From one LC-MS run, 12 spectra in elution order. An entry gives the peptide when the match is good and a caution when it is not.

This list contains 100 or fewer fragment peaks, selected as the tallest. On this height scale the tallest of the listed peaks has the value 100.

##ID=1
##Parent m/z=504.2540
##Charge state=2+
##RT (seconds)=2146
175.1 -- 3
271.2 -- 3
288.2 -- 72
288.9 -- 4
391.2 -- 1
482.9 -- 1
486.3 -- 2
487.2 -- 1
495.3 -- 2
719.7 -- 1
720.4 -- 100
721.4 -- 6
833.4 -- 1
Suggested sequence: (+42.01)-M(+15.99)VVMNSLR [0.75]; or (+42.01)-MVVM(+15.99)NSLR [0.10]
Positional isomers that this scan does not fully resolve.
Ions assigned (best match): 175.1 is y1; 288.2 is y2; 720.4 is b6; 833.4 is b7; 495.3 is precursor-H2O²⁺; 721.4 is b6+i

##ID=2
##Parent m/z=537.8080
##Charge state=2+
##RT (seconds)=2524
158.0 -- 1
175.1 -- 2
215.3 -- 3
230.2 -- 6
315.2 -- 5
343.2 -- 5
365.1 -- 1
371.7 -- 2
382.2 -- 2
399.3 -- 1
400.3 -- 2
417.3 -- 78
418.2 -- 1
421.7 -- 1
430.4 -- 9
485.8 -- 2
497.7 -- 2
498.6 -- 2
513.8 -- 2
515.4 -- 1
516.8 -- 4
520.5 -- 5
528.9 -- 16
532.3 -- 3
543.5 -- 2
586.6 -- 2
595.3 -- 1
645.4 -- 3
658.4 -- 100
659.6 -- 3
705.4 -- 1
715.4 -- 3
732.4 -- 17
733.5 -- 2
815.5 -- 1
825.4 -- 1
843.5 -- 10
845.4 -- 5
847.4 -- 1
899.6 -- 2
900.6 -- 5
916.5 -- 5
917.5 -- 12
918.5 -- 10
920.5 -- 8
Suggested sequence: (+229.16)-LSLDGQGR [0.99]
Ions assigned: 417.3 is y4; 532.3 is y5; 645.4 is y6; 732.4 is y7; 430.4 is b2; 543.5 is b3; 658.4 is b4; 843.5 is b6; 900.6 is b7; 215.3 is y2-NH3; 400.3 is y4-NH3; 528.9 is precursor-H2O²⁺; 418.2 is y4+i; 659.6 is b4+i; 733.5 is y7+i

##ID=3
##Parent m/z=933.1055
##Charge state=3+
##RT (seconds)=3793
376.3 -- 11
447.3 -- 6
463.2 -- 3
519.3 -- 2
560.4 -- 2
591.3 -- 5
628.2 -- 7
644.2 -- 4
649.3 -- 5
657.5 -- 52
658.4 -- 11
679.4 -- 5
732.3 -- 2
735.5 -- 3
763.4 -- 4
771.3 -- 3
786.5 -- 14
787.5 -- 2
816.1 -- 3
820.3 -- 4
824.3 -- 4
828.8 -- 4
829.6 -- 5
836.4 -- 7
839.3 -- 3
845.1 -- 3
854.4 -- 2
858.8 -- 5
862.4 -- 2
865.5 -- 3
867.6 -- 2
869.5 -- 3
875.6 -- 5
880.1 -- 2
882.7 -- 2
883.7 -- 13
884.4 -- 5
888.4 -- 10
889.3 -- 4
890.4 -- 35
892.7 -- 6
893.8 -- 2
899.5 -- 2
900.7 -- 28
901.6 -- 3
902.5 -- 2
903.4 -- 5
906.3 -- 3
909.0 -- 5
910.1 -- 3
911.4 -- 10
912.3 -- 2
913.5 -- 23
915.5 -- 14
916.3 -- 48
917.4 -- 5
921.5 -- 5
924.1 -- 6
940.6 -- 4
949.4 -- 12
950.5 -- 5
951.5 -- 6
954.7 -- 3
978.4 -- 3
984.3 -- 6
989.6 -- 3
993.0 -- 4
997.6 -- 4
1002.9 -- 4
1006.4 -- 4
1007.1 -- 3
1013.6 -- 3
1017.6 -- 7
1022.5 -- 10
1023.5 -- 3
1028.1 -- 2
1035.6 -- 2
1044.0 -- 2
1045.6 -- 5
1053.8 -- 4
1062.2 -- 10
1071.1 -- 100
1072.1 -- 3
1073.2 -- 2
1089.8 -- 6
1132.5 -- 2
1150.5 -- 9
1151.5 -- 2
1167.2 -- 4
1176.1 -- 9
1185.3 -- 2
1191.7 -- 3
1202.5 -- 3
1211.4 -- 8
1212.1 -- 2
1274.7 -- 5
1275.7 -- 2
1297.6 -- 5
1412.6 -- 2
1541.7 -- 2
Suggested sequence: (+229.16)-SSDDTTDAQM(+15.99)DEQDLNEPLAK(+229.16) [0.99]
Ions assigned: 376.3 is y1; 447.3 is y2; 560.4 is y3; 657.5 is y4; 786.5 is y5; 900.7 is y6; 1013.6 is y7; 888.4 is y13²⁺; 924.1 is y14²⁺; 519.3 is b3; 735.5 is b5; 836.4 is b6; 951.5 is b7; 1022.5 is b8; 1150.5 is b9; 1297.6 is b10; 1412.6 is b11; 1541.7 is b12; 949.4 is b15²⁺; 1071.1 is b17²⁺; 1176.1 is b19²⁺; 1132.5 is b9-H2O; 1062.2 is b17-H2O²⁺; 658.4 is y4+i; 787.5 is y5+i; 901.6 is y6+i; 1023.5 is b8+i; 1151.5 is b9+i

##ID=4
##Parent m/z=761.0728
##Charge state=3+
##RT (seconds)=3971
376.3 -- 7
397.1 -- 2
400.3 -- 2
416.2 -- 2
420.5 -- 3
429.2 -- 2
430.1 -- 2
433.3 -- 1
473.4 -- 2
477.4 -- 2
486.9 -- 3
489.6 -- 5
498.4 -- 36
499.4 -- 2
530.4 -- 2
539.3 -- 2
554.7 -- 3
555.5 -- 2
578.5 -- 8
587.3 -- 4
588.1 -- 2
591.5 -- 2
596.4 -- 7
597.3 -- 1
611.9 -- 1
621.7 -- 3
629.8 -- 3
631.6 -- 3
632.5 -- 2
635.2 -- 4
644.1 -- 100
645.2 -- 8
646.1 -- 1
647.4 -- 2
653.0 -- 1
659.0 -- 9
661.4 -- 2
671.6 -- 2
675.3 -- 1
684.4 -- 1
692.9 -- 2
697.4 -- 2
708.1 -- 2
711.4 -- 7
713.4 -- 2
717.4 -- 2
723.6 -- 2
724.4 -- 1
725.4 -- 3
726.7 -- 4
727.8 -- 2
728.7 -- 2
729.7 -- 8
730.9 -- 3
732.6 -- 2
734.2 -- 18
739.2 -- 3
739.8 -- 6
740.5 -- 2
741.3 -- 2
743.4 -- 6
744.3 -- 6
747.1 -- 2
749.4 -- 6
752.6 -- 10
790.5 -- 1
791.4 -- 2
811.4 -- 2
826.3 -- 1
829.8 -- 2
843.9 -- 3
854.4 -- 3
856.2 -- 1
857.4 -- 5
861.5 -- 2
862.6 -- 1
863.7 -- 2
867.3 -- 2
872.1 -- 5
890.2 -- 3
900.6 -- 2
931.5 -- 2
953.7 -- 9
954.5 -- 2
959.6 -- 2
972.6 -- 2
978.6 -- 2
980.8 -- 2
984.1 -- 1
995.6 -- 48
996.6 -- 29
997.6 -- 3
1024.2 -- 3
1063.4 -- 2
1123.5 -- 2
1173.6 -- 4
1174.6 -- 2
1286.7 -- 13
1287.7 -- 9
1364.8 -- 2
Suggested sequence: (+229.16)-VSPASSVDSNIPSSQGYK(+229.16) [0.99]
Ions assigned: 376.3 is y1; 596.4 is y3; 995.6 is y7; 498.4 is y7²⁺; 416.2 is b2; 972.6 is b8; 1173.6 is b10; 587.3 is b10²⁺; 1286.7 is b11; 644.1 is b11²⁺; 872.1 is b16²⁺; 953.7 is b17²⁺; 740.5 is b6-H2O; 597.3 is y3+i; 996.6 is y7+i; 1174.6 is b10+i; 1287.7 is b11+i

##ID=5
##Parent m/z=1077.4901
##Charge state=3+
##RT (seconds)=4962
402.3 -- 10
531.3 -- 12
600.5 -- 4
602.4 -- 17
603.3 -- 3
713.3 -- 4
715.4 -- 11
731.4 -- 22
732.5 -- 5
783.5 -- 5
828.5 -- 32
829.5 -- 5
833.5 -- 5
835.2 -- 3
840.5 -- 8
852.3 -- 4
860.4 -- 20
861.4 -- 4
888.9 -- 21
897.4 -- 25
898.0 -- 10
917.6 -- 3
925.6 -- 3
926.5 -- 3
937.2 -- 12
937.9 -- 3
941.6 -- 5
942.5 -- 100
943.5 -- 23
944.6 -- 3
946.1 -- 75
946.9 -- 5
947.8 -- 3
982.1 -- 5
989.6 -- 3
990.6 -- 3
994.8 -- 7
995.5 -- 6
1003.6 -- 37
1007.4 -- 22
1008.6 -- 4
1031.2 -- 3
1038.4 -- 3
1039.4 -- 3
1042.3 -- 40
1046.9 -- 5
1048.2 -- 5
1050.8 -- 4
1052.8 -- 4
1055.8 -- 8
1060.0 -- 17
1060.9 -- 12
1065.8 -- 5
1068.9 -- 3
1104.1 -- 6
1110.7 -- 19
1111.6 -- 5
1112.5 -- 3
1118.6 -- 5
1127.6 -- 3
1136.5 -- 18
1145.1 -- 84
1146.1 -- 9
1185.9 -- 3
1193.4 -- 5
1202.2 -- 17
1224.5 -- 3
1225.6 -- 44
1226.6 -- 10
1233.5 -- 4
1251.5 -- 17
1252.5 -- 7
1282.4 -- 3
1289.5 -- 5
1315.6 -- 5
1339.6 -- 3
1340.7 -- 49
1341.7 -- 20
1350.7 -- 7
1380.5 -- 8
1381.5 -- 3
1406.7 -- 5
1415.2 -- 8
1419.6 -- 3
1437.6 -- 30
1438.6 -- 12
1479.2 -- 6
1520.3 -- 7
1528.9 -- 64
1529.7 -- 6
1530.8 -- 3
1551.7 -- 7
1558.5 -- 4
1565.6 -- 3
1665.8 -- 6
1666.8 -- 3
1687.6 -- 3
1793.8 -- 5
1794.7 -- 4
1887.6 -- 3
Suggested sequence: (+229.16)-AAVEDINPADDPNNQGEDEFEEAEQVR [0.99]
Ions assigned: 402.3 is y3; 531.3 is y4; 602.4 is y5; 731.4 is y6; 860.4 is y7; 1007.4 is y8; 1136.5 is y9; 1251.5 is y10; 1437.6 is y12; 1565.6 is y13; 783.5 is y13²⁺; 840.5 is y14²⁺; 946.1 is y16²⁺; 1003.6 is y17²⁺; 1145.1 is y20²⁺; 1202.2 is y21²⁺; 600.5 is b4; 715.4 is b5; 828.5 is b6; 942.5 is b7; 1110.7 is b9; 1225.6 is b10; 1340.7 is b11; 1551.7 is b13; 1665.8 is b14; 833.5 is b14²⁺; 1350.7 is b23²⁺; 1415.2 is b24²⁺; 1479.2 is b25²⁺; 1528.9 is b26²⁺; 1118.6 is y9-H2O; 897.4 is y15²⁺ or b15²⁺; 603.3 is y5+i; 732.5 is y6+i; 829.5 is b6+i; 861.4 is y7+i; 943.5 is b7+i; 1111.6 is b9+i; 1226.6 is b10+i; 1252.5 is y10+i; 1341.7 is b11+i; 1438.6 is y12+i; 1666.8 is b14+i

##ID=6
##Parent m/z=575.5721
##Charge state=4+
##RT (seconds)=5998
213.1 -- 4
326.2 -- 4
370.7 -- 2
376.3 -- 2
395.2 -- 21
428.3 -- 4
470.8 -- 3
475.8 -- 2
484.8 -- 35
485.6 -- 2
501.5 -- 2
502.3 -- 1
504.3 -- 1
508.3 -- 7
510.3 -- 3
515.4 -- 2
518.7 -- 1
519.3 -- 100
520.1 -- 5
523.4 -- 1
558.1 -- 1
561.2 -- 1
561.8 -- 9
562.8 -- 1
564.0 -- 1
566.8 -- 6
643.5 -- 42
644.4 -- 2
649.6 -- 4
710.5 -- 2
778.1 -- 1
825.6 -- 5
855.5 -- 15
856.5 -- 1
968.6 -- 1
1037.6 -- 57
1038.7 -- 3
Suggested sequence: (+229.16)-TAVWEEGPGGELVIQQK(+229.16) [0.90]
Ions assigned: 649.6 is y10²⁺; 501.5 is b3; 825.6 is b14-H2O²⁺

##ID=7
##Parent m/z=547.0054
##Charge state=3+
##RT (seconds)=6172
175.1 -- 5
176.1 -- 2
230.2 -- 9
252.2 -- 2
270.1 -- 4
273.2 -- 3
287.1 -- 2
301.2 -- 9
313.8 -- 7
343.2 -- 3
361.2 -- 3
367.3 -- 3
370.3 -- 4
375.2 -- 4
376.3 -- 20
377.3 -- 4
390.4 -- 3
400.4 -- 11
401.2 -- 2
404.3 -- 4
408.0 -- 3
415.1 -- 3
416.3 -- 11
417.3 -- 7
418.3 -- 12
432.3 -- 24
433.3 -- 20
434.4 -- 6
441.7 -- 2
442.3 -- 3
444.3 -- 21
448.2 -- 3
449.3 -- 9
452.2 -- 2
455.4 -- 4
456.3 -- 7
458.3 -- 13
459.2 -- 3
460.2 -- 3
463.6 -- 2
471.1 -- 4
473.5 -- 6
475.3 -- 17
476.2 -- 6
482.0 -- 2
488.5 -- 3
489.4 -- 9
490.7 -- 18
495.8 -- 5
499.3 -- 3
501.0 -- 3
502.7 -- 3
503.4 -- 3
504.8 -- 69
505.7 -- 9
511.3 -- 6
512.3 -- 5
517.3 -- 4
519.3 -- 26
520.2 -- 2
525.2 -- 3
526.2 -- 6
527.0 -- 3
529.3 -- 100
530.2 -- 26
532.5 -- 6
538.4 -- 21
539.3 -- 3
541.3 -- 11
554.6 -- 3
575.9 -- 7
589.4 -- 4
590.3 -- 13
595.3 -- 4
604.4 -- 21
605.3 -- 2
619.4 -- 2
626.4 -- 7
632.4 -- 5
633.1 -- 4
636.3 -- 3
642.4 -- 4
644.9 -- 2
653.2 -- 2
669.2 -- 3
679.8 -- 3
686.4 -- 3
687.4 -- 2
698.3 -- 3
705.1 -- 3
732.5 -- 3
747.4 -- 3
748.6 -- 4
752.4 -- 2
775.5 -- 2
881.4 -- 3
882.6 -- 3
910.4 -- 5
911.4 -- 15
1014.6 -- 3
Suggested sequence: (+229.16)-MPEVITIHLK(+229.16) [0.90]
Ions assigned: 376.3 is y1; 489.4 is y2; 626.4 is y3; 361.2 is b1; 458.3 is b2; 686.4 is b4; 400.4 is b5²⁺; 541.3 is precursor-H2O³⁺; 377.3 is y1+i; 459.2 is b2+i

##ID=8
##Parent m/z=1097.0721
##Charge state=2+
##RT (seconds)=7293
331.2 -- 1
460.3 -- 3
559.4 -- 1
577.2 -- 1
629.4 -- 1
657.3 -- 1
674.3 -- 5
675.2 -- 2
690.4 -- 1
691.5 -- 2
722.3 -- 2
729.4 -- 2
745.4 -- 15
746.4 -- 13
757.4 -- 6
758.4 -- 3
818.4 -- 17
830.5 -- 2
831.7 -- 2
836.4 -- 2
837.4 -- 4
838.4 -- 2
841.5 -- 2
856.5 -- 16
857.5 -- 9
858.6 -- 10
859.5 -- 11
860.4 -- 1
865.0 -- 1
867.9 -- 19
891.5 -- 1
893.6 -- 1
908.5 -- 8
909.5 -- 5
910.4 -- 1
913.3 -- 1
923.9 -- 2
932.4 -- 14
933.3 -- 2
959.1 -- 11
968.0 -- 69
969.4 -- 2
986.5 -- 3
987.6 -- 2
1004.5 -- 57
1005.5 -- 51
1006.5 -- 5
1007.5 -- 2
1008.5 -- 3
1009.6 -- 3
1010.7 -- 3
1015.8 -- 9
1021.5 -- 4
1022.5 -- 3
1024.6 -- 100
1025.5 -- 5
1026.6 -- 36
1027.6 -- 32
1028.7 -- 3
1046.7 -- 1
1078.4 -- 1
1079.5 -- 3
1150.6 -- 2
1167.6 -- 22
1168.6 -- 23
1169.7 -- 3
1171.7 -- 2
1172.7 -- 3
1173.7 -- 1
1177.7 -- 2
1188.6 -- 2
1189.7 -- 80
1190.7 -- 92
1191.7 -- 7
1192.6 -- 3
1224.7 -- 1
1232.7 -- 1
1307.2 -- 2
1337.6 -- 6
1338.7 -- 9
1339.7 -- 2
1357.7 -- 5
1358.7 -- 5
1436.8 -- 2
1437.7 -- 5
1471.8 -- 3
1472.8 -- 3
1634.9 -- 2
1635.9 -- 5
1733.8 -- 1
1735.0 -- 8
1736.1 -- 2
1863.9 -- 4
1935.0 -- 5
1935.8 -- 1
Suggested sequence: (+229.16)-LDNGQVGLYPANYVEAIQ [0.99]
Ions assigned: 331.2 is y3; 460.3 is y4; 836.4 is y7; 1004.5 is y9; 1167.6 is y10; 1337.6 is y12; 1436.8 is y13; 629.4 is b4; 757.4 is b5; 856.5 is b6; 1026.6 is b8; 1189.7 is b9; 1357.7 is b11; 1471.8 is b12; 1634.9 is b13; 818.4 is y7-H2O; 986.5 is y9-H2O; 1008.5 is b8-H2O; 1171.7 is b9-H2O; 1172.7 is b9-NH3; 758.4 is b5+i; 857.5 is b6+i; 1173.7 is b9-NH3+i; 1358.7 is b11+i; 1472.8 is b12+i

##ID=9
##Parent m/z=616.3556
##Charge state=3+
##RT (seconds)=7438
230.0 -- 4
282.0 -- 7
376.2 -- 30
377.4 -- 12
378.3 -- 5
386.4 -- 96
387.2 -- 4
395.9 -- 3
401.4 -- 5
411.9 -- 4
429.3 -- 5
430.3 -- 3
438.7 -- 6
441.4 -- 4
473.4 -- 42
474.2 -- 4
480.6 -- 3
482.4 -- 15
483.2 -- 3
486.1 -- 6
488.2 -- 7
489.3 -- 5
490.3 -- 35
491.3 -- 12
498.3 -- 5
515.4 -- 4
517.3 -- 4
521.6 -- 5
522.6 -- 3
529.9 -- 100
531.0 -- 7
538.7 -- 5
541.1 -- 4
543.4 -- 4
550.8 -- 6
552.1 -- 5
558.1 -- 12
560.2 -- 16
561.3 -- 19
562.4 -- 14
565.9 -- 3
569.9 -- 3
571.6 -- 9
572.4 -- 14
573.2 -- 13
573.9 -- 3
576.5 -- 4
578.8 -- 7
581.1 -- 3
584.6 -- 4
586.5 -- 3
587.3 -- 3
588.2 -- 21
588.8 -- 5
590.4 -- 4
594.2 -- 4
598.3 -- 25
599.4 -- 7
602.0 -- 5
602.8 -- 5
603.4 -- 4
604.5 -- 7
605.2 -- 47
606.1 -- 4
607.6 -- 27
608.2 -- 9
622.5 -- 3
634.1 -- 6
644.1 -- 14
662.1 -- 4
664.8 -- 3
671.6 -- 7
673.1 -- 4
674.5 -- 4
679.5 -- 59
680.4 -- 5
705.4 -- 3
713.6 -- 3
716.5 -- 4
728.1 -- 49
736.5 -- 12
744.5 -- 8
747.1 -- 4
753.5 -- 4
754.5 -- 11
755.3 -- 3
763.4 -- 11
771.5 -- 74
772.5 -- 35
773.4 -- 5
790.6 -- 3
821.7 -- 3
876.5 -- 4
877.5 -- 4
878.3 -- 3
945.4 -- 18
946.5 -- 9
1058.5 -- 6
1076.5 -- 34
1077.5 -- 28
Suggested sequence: (+229.16)-C(+57.02)MELISLPLANK(+229.16) [0.99]
Ions assigned: 376.2 is y1; 490.3 is y2; 561.3 is y3; 674.5 is y4; 771.5 is y5; 386.4 is y5²⁺; 763.4 is b4; 876.5 is b5; 482.4 is b6²⁺; 1076.5 is b7; 644.1 is b9²⁺; 679.5 is b10²⁺; 736.5 is b11²⁺; 753.5 is y5-H2O; 754.5 is y5-NH3; 945.4 is b6-H2O; 473.4 is b6-H2O²⁺; 529.9 is b7-H2O²⁺; 491.3 is y2+i; 755.3 is y5-NH3+i; 772.5 is y5+i; 946.5 is b6-H2O+i; 1077.5 is b7+i

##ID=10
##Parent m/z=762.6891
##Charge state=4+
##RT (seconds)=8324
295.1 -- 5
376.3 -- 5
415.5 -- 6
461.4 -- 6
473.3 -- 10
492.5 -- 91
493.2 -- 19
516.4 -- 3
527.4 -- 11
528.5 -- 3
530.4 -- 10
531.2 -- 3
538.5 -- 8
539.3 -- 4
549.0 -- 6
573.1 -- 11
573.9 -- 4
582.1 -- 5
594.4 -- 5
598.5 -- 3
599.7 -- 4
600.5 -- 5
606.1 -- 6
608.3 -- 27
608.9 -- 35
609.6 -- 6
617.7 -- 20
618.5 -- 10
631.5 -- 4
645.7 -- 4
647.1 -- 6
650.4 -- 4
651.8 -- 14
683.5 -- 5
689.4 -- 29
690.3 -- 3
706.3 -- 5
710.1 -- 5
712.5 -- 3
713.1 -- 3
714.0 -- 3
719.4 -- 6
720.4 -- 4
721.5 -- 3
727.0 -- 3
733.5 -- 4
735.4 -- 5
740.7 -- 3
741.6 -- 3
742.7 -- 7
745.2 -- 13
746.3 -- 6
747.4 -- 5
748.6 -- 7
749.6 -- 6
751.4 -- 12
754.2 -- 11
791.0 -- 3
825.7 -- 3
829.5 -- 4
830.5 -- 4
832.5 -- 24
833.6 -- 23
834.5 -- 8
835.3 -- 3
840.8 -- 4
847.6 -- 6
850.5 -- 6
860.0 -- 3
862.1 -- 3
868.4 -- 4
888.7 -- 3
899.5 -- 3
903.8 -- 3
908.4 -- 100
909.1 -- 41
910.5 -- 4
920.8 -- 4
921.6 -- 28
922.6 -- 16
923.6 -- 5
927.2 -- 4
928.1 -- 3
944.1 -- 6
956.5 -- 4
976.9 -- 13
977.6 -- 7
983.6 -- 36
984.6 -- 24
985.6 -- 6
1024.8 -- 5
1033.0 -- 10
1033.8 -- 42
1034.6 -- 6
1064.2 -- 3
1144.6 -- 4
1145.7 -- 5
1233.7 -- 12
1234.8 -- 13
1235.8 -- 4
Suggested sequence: (+229.16)-LLAPPEAPGSAPPPAAWVIPGPTTGPK(+229.16) [0.99]
Ions assigned: 376.3 is y1; 473.3 is y2; 530.4 is y3; 631.5 is y4; 829.5 is y6; 983.6 is y8; 492.5 is y8²⁺; 908.4 is y16²⁺; 527.4 is b3; 921.6 is b7; 538.5 is b9²⁺; 1233.7 is b11; 617.7 is b11²⁺; 976.9 is b18²⁺; 1033.0 is b19²⁺; 832.5 is b6-H2O; 754.2 is b14-H2O²⁺ or y13-NH3²⁺; 528.5 is b3+i; 531.2 is y3+i; 922.6 is b7+i; 984.6 is y8+i

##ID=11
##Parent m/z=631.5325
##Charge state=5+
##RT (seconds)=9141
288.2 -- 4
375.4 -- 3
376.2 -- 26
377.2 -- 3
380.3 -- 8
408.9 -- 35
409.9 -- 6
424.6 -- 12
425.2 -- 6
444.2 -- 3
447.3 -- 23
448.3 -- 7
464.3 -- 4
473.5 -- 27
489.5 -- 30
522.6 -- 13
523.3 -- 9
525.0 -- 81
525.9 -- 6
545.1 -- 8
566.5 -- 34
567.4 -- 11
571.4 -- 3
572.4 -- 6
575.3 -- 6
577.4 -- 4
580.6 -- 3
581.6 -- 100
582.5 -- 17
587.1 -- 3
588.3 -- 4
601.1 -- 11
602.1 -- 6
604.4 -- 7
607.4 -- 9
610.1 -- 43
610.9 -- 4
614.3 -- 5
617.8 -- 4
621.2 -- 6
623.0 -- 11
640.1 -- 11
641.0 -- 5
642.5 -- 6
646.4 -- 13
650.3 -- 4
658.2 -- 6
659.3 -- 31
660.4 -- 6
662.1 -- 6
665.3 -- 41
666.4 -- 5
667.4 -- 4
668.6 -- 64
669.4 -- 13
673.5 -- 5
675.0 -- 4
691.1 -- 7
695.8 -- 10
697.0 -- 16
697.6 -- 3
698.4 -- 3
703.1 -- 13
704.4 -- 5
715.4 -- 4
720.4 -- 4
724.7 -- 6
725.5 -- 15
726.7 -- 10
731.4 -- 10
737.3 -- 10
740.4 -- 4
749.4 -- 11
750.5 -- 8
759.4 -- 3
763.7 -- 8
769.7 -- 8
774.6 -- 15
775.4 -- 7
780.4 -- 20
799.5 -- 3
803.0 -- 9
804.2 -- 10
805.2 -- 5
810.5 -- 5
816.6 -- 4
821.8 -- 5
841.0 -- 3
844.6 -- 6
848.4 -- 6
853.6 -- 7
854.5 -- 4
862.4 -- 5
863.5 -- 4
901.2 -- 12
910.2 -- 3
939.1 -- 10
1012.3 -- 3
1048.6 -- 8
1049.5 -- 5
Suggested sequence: (+229.16)-SADFVVEAIGDDVGTLGFSVEGPSQAK(+229.16) [0.99]
Ions assigned: 376.2 is y1; 447.3 is y2; 575.3 is y3; 759.4 is y5; 380.3 is y5²⁺; 816.6 is y6; 408.9 is y6²⁺; 473.5 is y7²⁺; 566.5 is y9²⁺; 640.1 is y10²⁺; 668.6 is y11²⁺; 804.2 is y14²⁺; 650.3 is b4; 749.4 is b5; 848.4 is b6; 1048.6 is b8; 525.0 is b8²⁺; 610.1 is b10²⁺; 774.6 is b13²⁺; 803.0 is b14²⁺; 731.4 is b5-H2O; 901.2 is b16-H2O²⁺; 377.2 is y1+i; 448.3 is y2+i; 1049.5 is b8+i

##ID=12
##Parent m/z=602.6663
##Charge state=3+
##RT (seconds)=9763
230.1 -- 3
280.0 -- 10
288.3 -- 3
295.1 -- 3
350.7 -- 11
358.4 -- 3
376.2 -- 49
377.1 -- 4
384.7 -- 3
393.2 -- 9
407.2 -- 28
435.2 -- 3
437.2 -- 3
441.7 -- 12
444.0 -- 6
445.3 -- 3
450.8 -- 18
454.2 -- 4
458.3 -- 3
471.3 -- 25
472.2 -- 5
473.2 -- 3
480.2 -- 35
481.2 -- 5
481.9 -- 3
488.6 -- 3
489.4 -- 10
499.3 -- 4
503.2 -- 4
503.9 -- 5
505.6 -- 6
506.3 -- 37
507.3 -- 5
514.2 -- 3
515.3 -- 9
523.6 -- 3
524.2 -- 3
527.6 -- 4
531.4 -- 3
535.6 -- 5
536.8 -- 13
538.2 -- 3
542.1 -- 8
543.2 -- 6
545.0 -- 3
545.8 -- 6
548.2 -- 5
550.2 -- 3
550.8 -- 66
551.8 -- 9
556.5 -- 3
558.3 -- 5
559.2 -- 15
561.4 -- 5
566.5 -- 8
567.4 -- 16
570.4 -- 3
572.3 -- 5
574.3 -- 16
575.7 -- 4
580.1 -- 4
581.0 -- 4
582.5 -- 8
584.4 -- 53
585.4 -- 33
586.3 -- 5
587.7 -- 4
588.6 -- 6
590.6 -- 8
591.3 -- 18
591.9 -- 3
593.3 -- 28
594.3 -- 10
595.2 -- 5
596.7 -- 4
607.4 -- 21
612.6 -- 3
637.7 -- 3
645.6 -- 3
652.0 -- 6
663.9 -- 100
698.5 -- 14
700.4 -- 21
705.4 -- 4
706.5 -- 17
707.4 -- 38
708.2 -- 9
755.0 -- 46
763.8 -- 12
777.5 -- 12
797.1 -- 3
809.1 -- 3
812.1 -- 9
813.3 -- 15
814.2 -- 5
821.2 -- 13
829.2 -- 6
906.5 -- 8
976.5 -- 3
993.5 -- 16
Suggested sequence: (+229.16)-DINQLSEALLSLNF [0.99]
Ions assigned: 280.0 is y2; 393.2 is y3; 480.2 is y4; 593.3 is y5; 706.5 is y6; 777.5 is y7; 906.5 is y8; 993.5 is y9; 458.3 is b2; 572.3 is b3; 700.4 is b4; 350.7 is b4²⁺; 813.3 is b5; 450.8 is b6²⁺; 515.3 is b7²⁺; 550.8 is b8²⁺; 607.4 is b9²⁺; 663.9 is b10²⁺; 707.4 is b11²⁺; 763.8 is b12²⁺; 821.2 is b13²⁺; 376.2 is y3-NH3; 506.3 is b7-H2O²⁺; 698.5 is b11-H2O²⁺; 755.0 is b12-H2O²⁺; 812.1 is b13-H2O²⁺; 377.1 is y3-NH3+i; 481.2 is y4+i; 594.3 is y5+i; 814.2 is b5+i

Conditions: This sample is of Homo sapiens origin. The sample: fraction: 2. Digestion enzyme: trypsin. Spectra from Orbitrap Fusion Lumos, fragmentation method CID. Fragment masses are of low resolution, good to about 0.5 m/z.